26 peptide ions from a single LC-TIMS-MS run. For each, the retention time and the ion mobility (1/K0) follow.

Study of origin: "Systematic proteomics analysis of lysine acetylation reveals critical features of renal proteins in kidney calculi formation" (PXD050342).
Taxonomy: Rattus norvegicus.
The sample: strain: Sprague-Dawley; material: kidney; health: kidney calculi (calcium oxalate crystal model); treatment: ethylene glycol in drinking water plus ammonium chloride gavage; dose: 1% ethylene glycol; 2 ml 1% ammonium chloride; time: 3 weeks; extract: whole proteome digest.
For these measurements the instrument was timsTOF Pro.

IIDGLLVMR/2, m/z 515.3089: 64.7 min, 1/K0 0.871
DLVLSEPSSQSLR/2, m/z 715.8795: 45.0 min, 1/K0 1.026
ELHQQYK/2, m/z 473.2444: 7.6 min, 1/K0 0.850
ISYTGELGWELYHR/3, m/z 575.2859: 59.9 min, 1/K0 0.908
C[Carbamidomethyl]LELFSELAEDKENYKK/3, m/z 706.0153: 55.4 min, 1/K0 0.942
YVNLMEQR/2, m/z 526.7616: 30.0 min, 1/K0 0.884
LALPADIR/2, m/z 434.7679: 44.7 min, 1/K0 0.811
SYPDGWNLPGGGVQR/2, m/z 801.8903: 50.8 min, 1/K0 1.060
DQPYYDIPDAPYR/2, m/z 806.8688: 52.8 min, 1/K0 1.054
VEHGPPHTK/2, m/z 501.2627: 6.1 min, 1/K0 0.821
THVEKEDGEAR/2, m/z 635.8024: 5.2 min, 1/K0 0.932
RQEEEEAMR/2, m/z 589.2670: 6.6 min, 1/K0 0.900
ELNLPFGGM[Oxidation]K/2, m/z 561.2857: 52.5 min, 1/K0 0.874
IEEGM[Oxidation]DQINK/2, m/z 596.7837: 9.8 min, 1/K0 0.899
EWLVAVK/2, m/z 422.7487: 47.5 min, 1/K0 0.781
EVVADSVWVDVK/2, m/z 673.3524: 56.1 min, 1/K0 1.009
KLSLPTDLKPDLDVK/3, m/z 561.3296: 53.3 min, 1/K0 0.904
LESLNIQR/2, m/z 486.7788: 27.4 min, 1/K0 0.857
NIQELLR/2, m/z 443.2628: 39.8 min, 1/K0 0.811
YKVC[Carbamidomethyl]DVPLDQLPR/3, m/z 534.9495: 47.6 min, 1/K0 0.812
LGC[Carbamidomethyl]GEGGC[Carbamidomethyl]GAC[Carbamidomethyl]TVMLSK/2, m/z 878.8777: 31.1 min, 1/K0 1.106
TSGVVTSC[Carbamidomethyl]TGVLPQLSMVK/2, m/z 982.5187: 67.9 min, 1/K0 1.181
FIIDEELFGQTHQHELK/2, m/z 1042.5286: 59.7 min, 1/K0 1.307
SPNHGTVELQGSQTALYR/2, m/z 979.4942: 29.0 min, 1/K0 1.186
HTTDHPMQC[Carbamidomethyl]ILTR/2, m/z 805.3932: 20.9 min, 1/K0 1.069
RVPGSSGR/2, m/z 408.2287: 5.4 min, 1/K0 0.784